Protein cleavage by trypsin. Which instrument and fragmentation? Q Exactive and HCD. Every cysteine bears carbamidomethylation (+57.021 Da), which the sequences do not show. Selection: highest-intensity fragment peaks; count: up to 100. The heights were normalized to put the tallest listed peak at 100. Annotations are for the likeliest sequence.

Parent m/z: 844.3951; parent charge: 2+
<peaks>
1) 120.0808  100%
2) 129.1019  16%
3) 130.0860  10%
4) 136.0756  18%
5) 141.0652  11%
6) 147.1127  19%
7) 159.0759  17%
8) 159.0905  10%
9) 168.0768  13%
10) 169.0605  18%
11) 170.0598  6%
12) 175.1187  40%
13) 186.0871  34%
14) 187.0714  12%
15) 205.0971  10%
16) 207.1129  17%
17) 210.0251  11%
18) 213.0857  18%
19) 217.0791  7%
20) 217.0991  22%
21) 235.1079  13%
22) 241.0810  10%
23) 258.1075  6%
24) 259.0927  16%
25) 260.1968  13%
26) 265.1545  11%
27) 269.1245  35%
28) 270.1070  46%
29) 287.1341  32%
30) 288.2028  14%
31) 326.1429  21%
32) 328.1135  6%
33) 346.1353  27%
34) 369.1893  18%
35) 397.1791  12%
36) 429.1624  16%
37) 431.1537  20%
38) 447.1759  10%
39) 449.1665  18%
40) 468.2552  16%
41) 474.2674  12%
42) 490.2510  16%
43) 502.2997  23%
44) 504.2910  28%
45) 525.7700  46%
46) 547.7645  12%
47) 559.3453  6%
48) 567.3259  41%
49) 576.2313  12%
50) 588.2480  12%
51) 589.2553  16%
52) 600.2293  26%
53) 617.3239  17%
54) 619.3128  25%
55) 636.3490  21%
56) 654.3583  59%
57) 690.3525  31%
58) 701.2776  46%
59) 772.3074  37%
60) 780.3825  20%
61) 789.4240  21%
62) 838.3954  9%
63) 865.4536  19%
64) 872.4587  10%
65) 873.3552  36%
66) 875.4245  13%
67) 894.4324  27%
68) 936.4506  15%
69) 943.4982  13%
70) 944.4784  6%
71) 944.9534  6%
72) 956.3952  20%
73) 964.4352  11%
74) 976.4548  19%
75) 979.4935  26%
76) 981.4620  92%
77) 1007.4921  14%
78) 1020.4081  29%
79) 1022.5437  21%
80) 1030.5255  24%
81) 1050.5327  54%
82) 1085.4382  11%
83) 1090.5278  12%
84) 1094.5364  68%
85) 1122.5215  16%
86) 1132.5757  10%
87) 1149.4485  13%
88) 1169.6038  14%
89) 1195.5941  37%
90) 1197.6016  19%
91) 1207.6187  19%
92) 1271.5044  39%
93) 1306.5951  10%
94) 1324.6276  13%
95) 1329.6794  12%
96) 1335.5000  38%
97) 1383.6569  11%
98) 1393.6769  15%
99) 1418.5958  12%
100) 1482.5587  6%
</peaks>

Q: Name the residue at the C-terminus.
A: K (lysine).

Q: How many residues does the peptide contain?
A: 14 amino acid residues.

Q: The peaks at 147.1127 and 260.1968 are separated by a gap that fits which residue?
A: Spacing 113.0841 -> leucine or isoleucine (L/I), residue mass 113.0841.

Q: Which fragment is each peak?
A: 147.1127 y1 +K, 260.1968 y2 +L, 502.2997 y4 +NQ, 617.3239 y5 +D, 780.3825 y6 +Y, 894.4324 y7 +N, 981.4620 y8 +S, 1094.5364 y9 +L, 1195.5941 y10 +T, 1324.6276 y11 +E, 235.1079 b2 +FS, 129.1019 y1-18, 130.0860 y1-17, 964.4352 y8-17, 217.0991 b2-18, 346.1353 b3-18, 576.2313 b5-18, 207.1129 a2, 120.0808 Imm-F, 136.0756 Imm-Y

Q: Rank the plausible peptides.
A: FSEETLSNYDNQLK, probability 99%

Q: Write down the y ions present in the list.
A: y1, y2, y4, y5, y6, y7, y8, y9, y10 and y11.